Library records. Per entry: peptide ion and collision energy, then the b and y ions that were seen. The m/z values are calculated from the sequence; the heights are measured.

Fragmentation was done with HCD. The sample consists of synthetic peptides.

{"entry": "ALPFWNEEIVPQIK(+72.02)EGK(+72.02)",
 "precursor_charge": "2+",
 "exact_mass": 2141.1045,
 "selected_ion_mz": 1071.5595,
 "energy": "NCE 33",
 "peaks": [[185.128, 65, "b2"], [282.181, 124, "b3"], [405.198, 85, "y3"], [429.250, 57, "b4"], [605.314, 271, "y4"], [615.329, 60, "b5"], [707.377, 11, "y11++"], [718.398, 98, "y5"], [729.372, 27, "b6"], [858.414, 18, "b7"], [943.509, 999, "y7"], [979.499, 28, "y15++"], [987.457, 33, "b8"], [1042.578, 280, "y8"], [1100.541, 16, "b9"], [1155.662, 83, "y9"], [1284.705, 206, "y10"], [1413.747, 140, "y11"], [1527.790, 179, "y12"], [1713.869, 68, "y13"]]}

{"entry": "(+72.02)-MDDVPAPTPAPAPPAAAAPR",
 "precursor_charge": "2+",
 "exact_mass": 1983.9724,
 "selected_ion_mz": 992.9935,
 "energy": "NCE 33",
 "peaks": [[175.119, 131, "y1"], [272.172, 176, "y2"], [343.209, 68, "y3"], [414.246, 35, "y4"], [459.761, 205, "y10++"], [485.283, 50, "y5"], [495.280, 25, "y11++"], [543.806, 232, "y12++"], [594.330, 31, "y13++"], [642.857, 98, "y14++"], [678.375, 54, "y15++"], [726.902, 239, "y16++"], [750.426, 418, "y8"], [918.516, 759, "y10"], [989.553, 37, "y11"], [1086.605, 999, "y12"], [1164.524, 60, "b11"], [1187.653, 51, "y13"], [1284.706, 611, "y14"], [1355.743, 59, "y15"], [1452.796, 538, "y16"]]}

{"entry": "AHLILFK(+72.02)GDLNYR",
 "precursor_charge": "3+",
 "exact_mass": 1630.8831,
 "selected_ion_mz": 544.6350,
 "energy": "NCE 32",
 "peaks": [[105.055, 5, "b2++"], [175.119, 303, "y1"], [209.103, 232, "b2"], [322.187, 514, "b3"], [338.182, 79, "y2"], [340.672, 3, "y5++"], [435.271, 607, "b4"], [448.274, 21, "b7++"], [452.225, 266, "y3"], [469.241, 118, "y7++"], [542.775, 22, "y8++"], [548.355, 494, "b5"], [565.309, 453, "y4"], [680.336, 152, "y5"], [695.424, 383, "b6"], [737.358, 999, "y6"], [895.540, 44, "b7"], [937.474, 196, "y7"], [1084.542, 4, "y8"], [1197.626, 7, "y9"]]}

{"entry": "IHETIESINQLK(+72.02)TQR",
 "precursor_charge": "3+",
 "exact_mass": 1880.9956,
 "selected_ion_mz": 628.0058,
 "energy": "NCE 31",
 "peaks": [[175.119, 924, "y1"], [251.150, 240, "b2"], [302.674, 24, "y4++"], [303.178, 126, "y2"], [359.216, 638, "y5++"], [362.187, 464, "b6++"], [404.225, 495, "y3"], [405.703, 174, "b7++"], [480.267, 232, "y7++"], [481.241, 271, "b4"], [519.267, 144, "b9++"], [583.296, 558, "b10++"], [594.325, 109, "b5"], [604.341, 999, "y4"], [639.838, 114, "b11++"], [717.425, 440, "y5"], [723.367, 452, "b6"], [790.420, 26, "b13++"], [810.399, 479, "b7"], [816.434, 116, "y13++"], [845.484, 185, "y6"], [959.527, 221, "y7"], [1037.526, 367, "b9"], [1165.585, 137, "b10"]]}

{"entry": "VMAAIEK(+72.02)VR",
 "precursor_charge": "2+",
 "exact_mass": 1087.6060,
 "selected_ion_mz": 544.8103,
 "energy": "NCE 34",
 "peaks": [[175.119, 172, "y1"], [231.116, 282, "b2"], [274.187, 32, "y2"], [302.153, 126, "b3"], [302.177, 64, "y4++"], [358.719, 18, "y5++"], [373.190, 36, "b4"], [474.303, 114, "y3"], [603.346, 308, "y4"], [716.430, 293, "y5"], [787.467, 368, "y6"], [858.504, 999, "y7"], [989.545, 136, "y8"]]}

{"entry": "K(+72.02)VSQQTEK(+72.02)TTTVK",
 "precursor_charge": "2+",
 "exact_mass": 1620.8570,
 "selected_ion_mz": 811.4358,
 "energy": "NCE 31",
 "peaks": [[147.113, 229, "y1"], [246.181, 52, "y2"], [300.192, 698, "b2"], [347.229, 112, "y3"], [387.224, 395, "b3"], [437.219, 30, "b7++"], [439.745, 2, "y7++"], [448.277, 149, "y4"], [490.269, 9, "y8++"], [515.282, 85, "b4"], [549.324, 323, "y5"], [554.298, 64, "y9++"], [587.801, 7, "b9++"], [618.328, 17, "y10++"], [643.341, 75, "b5"], [661.844, 30, "y11++"], [873.431, 47, "b7"], [878.483, 143, "y7"], [979.531, 419, "y8"], [1107.589, 270, "y9"], [1235.648, 111, "y10"], [1322.680, 999, "y11"], [1421.748, 56, "y12"]]}

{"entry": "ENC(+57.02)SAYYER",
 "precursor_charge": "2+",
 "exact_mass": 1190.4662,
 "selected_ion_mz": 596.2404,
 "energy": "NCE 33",
 "peaks": [[175.119, 572, "y1"], [244.093, 231, "b2"], [304.162, 244, "y2"], [404.123, 50, "b3"], [467.225, 592, "y3"], [630.288, 999, "y4"], [701.325, 811, "y5"], [788.357, 940, "y6"], [948.388, 603, "y7"], [1062.431, 36, "y8"]]}

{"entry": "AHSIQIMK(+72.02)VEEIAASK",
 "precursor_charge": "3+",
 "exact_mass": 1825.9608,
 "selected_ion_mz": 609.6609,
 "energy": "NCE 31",
 "peaks": [[147.113, 195, "y1"], [188.613, 8, "y4++"], [209.103, 229, "b2"], [234.145, 353, "y2"], [269.143, 91, "b5++"], [296.135, 196, "b3"], [305.182, 340, "y3"], [325.685, 58, "b6++"], [374.198, 43, "y7++"], [376.219, 462, "y4"], [391.205, 170, "b7++"], [409.219, 196, "b4"], [423.732, 14, "y8++"], [489.303, 243, "y5"], [491.263, 139, "b8++"], [523.790, 120, "y9++"], [537.278, 668, "b5"], [540.797, 12, "b9++"], [589.310, 155, "y10++"], [605.318, 51, "b10++"], [618.346, 410, "y6"], [650.362, 791, "b6"], [669.840, 8, "b11++"], [747.388, 999, "y7"], [781.403, 565, "b7"], [797.419, 5, "b14++"], [846.457, 835, "y8"], [878.469, 2, "y15++"], [981.519, 360, "b8"], [1046.573, 293, "y9"], [1080.587, 53, "b9"], [1177.613, 103, "y10"], [1209.630, 2, "b10"], [1290.697, 15, "y11"], [1338.672, 10, "b11"]]}

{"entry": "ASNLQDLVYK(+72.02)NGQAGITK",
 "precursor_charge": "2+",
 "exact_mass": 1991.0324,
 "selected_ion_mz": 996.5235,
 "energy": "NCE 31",
 "peaks": [[147.113, 216, "y1"], [159.076, 71, "b2"], [248.160, 331, "y2"], [273.119, 700, "b3"], [361.245, 46, "y3"], [386.203, 433, "b4"], [418.266, 210, "y4"], [489.303, 245, "y5"], [514.262, 41, "b5"], [617.362, 39, "y6"], [629.289, 176, "b6"], [674.383, 349, "y7"], [682.383, 9, "y12++"], [742.373, 141, "b7"], [788.426, 533, "y8"], [816.405, 16, "b15++"], [841.441, 77, "b8"], [860.467, 62, "y15++"], [923.471, 9, "b17++"], [988.542, 433, "y9"], [1004.505, 11, "b9"], [1151.605, 999, "y10"], [1204.621, 37, "b10"], [1250.674, 369, "y11"], [1318.664, 9, "b11"], [1363.758, 136, "y12"], [1478.785, 212, "y13"], [1503.744, 8, "b13"], [1606.844, 146, "y14"], [1719.928, 26, "y15"]]}

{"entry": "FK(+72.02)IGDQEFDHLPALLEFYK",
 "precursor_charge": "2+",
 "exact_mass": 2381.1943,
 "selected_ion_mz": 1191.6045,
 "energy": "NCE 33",
 "peaks": [[147.113, 292, "y1"], [310.176, 413, "y2"], [348.192, 999, "b2"], [457.245, 297, "y3"], [461.276, 161, "b3"], [518.297, 54, "b4"], [586.287, 208, "y4"], [633.324, 37, "b5"], [645.293, 40, "b10++"], [699.371, 193, "y5"], [701.836, 34, "b11++"], [785.880, 90, "b13++"], [812.455, 101, "y6"], [842.422, 25, "b14++"], [883.492, 35, "y7"], [890.425, 33, "b7"], [961.470, 100, "y16++"], [980.545, 910, "y8"], [1018.012, 116, "y17++"], [1037.494, 36, "b8"], [1093.629, 219, "y9"], [1118.552, 34, "b18++"], [1152.521, 68, "b9"], [1230.688, 198, "y10"], [1289.580, 331, "b10"], [1345.715, 125, "y11"], [1402.664, 295, "b11"], [1492.783, 118, "y12"], [1570.754, 73, "b13"], [1621.826, 45, "y13"], [1683.838, 62, "b14"], [1749.885, 28, "y14"], [1921.933, 75, "y16"], [1925.964, 35, "b16"]]}

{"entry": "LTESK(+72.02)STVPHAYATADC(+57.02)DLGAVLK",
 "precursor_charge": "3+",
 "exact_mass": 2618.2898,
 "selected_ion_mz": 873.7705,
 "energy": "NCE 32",
 "peaks": [[147.113, 573, "y1"], [215.139, 999, "b2"], [260.197, 414, "y2"], [300.708, 50, "y6++"], [344.182, 94, "b3"], [358.221, 9, "y7++"], [359.265, 257, "y3"], [430.302, 102, "y4"], [431.214, 162, "b4"], [487.324, 153, "y5"], [508.269, 29, "b9++"], [576.798, 8, "b10++"], [600.408, 257, "y6"], [612.317, 214, "b11++"], [631.330, 71, "b5"], [715.435, 132, "y7"], [718.362, 74, "b6"], [729.367, 194, "b13++"], [819.409, 11, "b7"], [875.466, 16, "y8"], [900.951, 8, "y17++"], [918.478, 58, "b8"], [990.492, 50, "y9"], [994.991, 4, "y19++"], [1061.530, 64, "y10"], [1095.505, 104, "b20++"], [1131.023, 79, "b21++"], [1152.589, 28, "b10"], [1203.086, 17, "y22++"], [1467.715, 19, "y14"]]}